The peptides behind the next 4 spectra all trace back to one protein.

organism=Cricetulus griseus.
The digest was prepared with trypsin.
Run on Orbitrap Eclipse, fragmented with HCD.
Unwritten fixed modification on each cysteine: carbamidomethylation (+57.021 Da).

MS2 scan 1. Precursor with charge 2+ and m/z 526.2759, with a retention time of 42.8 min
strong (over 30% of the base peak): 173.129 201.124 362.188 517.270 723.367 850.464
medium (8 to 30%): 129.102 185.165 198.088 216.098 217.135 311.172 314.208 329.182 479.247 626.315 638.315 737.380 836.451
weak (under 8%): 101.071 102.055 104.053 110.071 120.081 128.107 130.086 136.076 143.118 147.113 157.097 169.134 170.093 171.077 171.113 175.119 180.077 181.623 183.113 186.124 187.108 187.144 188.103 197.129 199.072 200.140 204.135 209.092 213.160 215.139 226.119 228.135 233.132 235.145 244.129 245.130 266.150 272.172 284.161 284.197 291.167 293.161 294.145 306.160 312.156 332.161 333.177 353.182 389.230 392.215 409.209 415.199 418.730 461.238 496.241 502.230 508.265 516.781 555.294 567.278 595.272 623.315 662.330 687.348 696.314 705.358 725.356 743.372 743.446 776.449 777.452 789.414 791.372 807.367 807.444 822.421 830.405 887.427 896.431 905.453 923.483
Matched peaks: 101.071 is a1; 120.081 is imm F; 129.102 is y1-H2O; 130.086 is y1-NH3; 147.113 is y1; 173.129 is internal SL-CO; 183.113 is internal SL-H2O; 186.124 is y2-H2O; 187.108 is y2-NH3; 188.103 is a2; 198.088 is b2-H2O; 199.072 is b2-NH3; 201.124 is internal SL; 204.135 is y2; 216.098 is b2; 217.135 is internal PF-CO; 245.130 is internal PF; 291.167 is y3; 311.172 is b3-H2O; 312.156 is b3-NH3; 329.182 is b3; 332.161 is internal PFS; 353.182 is y7-H2O^2; 362.188 is y7^2; 392.215 is y4; 409.209 is b4-NH3; 418.730 is y8^2; 461.238 is y5-H2O; 479.247 is y5; 517.270 is parent-H2O^2; 555.294 is b5-H2O; 626.315 is y6; 705.358 is y7-H2O; 723.367 is y7; 743.372 is b7-H2O; 830.405 is b8-H2O; 836.451 is y8; 887.427 is b9-H2O; 923.483 is y9
Peptide: QSLPFSTSGK (prob. 99%)

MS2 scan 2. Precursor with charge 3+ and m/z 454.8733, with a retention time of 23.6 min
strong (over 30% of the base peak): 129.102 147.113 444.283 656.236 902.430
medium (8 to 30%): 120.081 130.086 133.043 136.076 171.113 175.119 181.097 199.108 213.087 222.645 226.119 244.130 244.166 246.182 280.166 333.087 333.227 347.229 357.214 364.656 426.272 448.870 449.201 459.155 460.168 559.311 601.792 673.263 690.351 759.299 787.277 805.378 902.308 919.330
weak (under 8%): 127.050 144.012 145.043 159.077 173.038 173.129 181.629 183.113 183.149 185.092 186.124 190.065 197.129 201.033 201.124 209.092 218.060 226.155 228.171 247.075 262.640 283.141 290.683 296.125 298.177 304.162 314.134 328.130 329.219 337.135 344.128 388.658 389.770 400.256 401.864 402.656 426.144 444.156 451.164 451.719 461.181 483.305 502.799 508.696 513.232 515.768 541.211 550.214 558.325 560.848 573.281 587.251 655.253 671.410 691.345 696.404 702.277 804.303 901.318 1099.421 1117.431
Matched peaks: 129.102 is y1-H2O; 130.086 is y1-NH3; 133.043 is a1; 147.113 is y1; 171.113 is internal PT-CO; 173.129 is internal TV-CO; 181.097 is internal PT-H2O; 183.113 is internal TV-H2O; 185.092 is internal PD-CO; 190.065 is a2; 199.108 is internal PT; 201.124 is internal TV; 213.087 is internal PD; 218.060 is b2; 222.645 is y4^2; 226.155 is internal KP; 228.171 is y2-H2O; 244.130 is internal DK; 246.182 is y2; 247.075 is internal DM; 280.166 is internal PTV-H2O; 296.125 is internal DPT-H2O; 298.177 is internal PTV; 314.134 is internal DPT; 328.130 is b6-H2O^2; 329.219 is y3-H2O; 333.087 is b3; 337.135 is b6^2; 344.128 is internal PDM; 347.229 is y3; 402.656 is b7^2; 426.272 is y4-H2O; 444.156 is b4-NH3; 444.283 is y4; 448.870 is parent-H2O^3; 449.201 is parent-NH3^3; 451.164 is b8-H2O^2; 451.719 is y8^2; 459.155 is internal PDMD; 460.168 is b8^2; 461.181 is b4; 508.696 is b9^2; 515.768 is y9^2; 541.211 is b5-NH3; 550.214 is b10-H2O^2; 559.311 is y5; 573.281 is y10^2; 601.792 is y11^2; 655.253 is b6-H2O; 656.236 is b6-NH3; 673.263 is b6; 690.351 is y6; 787.277 is b7-NH3; 804.303 is b7; 805.378 is y7; 901.318 is b8-H2O; 902.308 is b8-NH3; 902.430 is y8; 919.330 is b8; 1099.421 is b10-H2O; 1117.431 is b10
Peptide: CGDKPDMDPTVK (prob. 99%)

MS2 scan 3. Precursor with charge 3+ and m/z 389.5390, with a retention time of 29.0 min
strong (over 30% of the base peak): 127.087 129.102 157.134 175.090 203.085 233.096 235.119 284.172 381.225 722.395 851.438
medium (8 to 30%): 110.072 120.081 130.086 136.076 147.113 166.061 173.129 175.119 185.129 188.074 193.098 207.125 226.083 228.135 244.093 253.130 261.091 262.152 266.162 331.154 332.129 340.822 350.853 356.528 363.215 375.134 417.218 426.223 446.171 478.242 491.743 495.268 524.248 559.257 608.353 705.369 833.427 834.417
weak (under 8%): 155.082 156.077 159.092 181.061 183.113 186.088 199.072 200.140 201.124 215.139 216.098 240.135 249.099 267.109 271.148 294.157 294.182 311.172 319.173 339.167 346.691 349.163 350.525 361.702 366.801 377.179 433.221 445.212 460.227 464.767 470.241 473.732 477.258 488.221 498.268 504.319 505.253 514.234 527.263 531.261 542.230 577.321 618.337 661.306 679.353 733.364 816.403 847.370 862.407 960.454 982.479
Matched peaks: 110.072 is imm H; 129.102 is y1-H2O; 130.086 is y1-NH3; 147.113 is y1; 157.134 is a2; 175.090 is internal AM-CO; 185.129 is b2; 200.140 is internal NI-CO; 203.085 is internal AM; 207.125 is internal PH-CO; 216.098 is internal EN-CO; 226.083 is internal EN-H2O; 228.135 is internal NI; 233.096 is internal ME-CO; 235.119 is internal PH; 244.093 is internal EN; 261.091 is internal ME; 266.162 is y2-H2O; 284.172 is y2; 332.129 is internal AME; 349.163 is internal NPH; 361.702 is y6^2; 363.215 is y3-H2O; 375.134 is internal MEN; 381.225 is y3; 417.218 is y7-H2O^2; 426.223 is y7^2; 445.212 is b4; 446.171 is internal AMEN; 477.258 is y4-H2O; 478.242 is y4-NH3; 488.221 is internal MENI; 491.743 is y8^2; 495.268 is y4; 527.263 is y9^2; 531.261 is a5; 542.230 is b5-NH3; 559.257 is b5; 608.353 is y5; 705.369 is y6-NH3; 722.395 is y6; 833.427 is y7-H2O; 834.417 is y7-NH3; 851.438 is y7; 982.479 is y8
Peptide: IAMENINPHK (prob. 99%)

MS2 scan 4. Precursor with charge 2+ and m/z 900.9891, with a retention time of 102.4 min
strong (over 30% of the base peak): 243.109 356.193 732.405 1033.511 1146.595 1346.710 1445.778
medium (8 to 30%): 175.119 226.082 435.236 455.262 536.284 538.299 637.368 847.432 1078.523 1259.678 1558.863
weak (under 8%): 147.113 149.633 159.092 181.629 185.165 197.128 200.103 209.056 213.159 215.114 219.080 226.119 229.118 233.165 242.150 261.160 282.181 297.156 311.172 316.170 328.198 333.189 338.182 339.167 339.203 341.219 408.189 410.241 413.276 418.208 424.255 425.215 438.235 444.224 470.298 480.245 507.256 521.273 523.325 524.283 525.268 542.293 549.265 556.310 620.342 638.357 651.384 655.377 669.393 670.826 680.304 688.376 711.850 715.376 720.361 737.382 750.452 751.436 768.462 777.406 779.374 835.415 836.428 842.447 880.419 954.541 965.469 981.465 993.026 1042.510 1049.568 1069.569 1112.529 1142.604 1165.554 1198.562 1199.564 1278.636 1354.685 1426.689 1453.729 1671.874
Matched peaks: 159.092 is imm W; 175.119 is y1; 185.165 is internal IV-CO; 197.128 is internal PV; 213.159 is internal IV; 215.114 is a2; 226.082 is b2-NH3; 242.150 is internal QI; 243.109 is b2; 328.198 is a3; 338.182 is y2; 339.167 is b3-NH3; 341.219 is internal QIV; 356.193 is b3; 413.276 is internal IVSL; 418.208 is y3-NH3; 435.236 is y3; 438.235 is b4-NH3; 455.262 is b4; 524.283 is b5-H2O; 525.268 is b5-NH3; 536.284 is y4; 542.293 is b5; 637.368 is b6-H2O; 638.357 is b6-NH3; 655.377 is b6; 715.376 is y6-NH3; 732.405 is y6; 750.452 is b7-H2O; 751.436 is b7-NH3; 768.462 is b7; 847.432 is y7; 954.541 is b8; 1033.511 is y8; 1069.569 is b9; 1146.595 is y9; 1259.678 is y10; 1346.710 is y11; 1445.778 is y12; 1558.863 is y13
Peptide: NQIVSLLWDPVTPYR (prob. 99%)

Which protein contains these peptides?
Elongator complex protein 1 (Elp1, G3H9F5).

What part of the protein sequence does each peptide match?
QSLPFSTSGK (334-343), NQIVSLLWDPVTPYR (344-358), CGDKPDMDPTVK (453-464), IAMENINPHK (825-834).

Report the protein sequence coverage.
47 of the 1331 residues, or 4%.